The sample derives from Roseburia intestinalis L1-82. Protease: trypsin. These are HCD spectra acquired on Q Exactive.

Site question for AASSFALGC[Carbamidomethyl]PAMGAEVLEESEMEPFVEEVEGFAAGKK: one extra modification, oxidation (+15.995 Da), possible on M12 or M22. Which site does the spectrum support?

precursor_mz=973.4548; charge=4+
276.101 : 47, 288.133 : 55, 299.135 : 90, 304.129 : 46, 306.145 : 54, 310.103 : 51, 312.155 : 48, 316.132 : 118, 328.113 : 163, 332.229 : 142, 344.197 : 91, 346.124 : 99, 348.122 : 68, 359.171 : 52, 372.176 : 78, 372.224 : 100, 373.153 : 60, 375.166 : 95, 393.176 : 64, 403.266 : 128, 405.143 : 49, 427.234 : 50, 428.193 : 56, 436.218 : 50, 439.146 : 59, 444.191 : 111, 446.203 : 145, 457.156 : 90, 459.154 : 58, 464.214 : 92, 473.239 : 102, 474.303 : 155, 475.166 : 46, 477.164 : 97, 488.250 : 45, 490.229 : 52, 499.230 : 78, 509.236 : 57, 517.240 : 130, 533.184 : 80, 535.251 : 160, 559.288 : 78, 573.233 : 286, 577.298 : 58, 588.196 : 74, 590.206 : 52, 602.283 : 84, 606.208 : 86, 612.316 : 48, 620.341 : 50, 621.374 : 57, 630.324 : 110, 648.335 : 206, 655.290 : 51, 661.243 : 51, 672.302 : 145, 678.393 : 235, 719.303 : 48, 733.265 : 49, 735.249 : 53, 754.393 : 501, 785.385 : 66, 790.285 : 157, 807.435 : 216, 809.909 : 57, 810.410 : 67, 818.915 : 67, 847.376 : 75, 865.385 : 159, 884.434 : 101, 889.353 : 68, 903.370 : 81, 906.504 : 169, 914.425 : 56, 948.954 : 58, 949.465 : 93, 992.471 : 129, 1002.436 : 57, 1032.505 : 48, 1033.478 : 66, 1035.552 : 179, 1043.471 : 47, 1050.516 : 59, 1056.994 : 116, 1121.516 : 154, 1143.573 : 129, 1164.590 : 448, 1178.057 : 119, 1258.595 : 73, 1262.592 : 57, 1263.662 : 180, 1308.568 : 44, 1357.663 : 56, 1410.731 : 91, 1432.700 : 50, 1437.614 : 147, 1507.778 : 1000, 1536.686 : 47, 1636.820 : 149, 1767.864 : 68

Site = M12; peptide = AASSFALGC[Carbamidomethyl]PAM[Oxidation]GAEVLEESEMEPFVEEVEGFAAGKK. y18^2 at 992.471, y20^2 at 1121.516 and b15 at 1437.614 can be matched with the modification on M12, but not with it on M22.

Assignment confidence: 99%
Peak annotations: int AM[Oxidation]G at 276.10, int SFA-18 at 288.13, b4-18 at 299.14, int SFA at 306.15, int PAM[Oxidation] at 316.13, int EES-18 at 328.11, y3 at 332.23, int PFV at 344.20, int EES at 346.12, int SEM at 348.12, int LEE at 372.18, int PAM[Oxidation]G at 373.15, int ASSF at 393.18, y4 at 403.27, int M[Oxidation]GAE at 405.14, a5 at 436.22, int PAM[Oxidation]GA at 444.19, b5-18 at 446.20, b5 at 464.21, int EPFV at 473.24, y5 at 474.30, int EESE at 475.17, int ESEM at 477.16, b6-18 at 517.24, b6 at 535.25, int PAM[Oxidation]GAE at 573.23, int PFVEE at 602.28, a7 at 620.34, y6 at 621.37, b7-18 at 630.32, b7 at 648.34, y7 at 678.39, y14^2 at 754.39, y8 at 807.44, y15-18^2 at 809.91, y15-18^2 M+1 at 810.41, y15^2 at 818.92, b9-18 at 847.38, b9 at 865.39, y16^2 at 884.43, y9 at 906.50, y17^2 at 948.95, y18^2 at 992.47, b11 at 1033.48, y10 at 1035.55, y19^2 at 1056.99, y20^2 at 1121.52, y11 at 1164.59, y21^2 at 1178.06, y12 at 1263.66, b14 at 1308.57, y13 at 1410.73, b15 at 1437.61, y14 at 1507.78, b16 at 1536.69, y15 at 1636.82, y16 at 1767.86